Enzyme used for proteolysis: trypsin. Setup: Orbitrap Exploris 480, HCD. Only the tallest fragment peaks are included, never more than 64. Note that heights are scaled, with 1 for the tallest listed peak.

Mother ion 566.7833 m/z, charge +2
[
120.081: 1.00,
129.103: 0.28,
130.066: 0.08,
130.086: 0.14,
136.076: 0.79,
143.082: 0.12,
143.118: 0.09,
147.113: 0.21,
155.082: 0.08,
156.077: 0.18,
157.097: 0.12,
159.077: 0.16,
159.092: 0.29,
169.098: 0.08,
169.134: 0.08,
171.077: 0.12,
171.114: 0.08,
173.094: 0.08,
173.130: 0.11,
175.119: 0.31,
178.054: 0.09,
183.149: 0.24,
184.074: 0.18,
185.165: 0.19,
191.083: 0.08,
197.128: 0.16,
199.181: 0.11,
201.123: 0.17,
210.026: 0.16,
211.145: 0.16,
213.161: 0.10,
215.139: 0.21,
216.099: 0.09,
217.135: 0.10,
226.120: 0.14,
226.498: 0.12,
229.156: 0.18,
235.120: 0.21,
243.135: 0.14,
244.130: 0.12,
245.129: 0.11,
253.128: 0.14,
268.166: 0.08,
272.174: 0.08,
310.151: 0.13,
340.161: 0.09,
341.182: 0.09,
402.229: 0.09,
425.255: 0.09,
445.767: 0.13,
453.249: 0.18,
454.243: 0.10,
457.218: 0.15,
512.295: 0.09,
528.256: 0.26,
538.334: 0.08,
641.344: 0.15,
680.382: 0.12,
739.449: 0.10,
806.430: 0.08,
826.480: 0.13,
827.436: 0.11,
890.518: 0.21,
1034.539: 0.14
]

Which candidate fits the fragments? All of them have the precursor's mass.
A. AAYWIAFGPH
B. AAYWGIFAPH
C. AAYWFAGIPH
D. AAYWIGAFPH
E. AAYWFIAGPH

Option A, AAYWIAFGPH. Ion types: b and y; matched: 8 for A, 5 for B, 5 for C, 6 for D and 6 for E.

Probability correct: 0.99
Fragment annotation: {"y1 +H": 156.077, "y2 +P": 253.128, "y3 +G": 310.151, "y4 +F": 457.218, "y5 +A": 528.256, "y6 +I": 641.344, "y7 +W": 827.436, "b2 +AA": 143.082, "y2-H2O": 235.120, "imm(F)": 120.081, "imm(Y)": 136.076, "imm(W)": 159.092}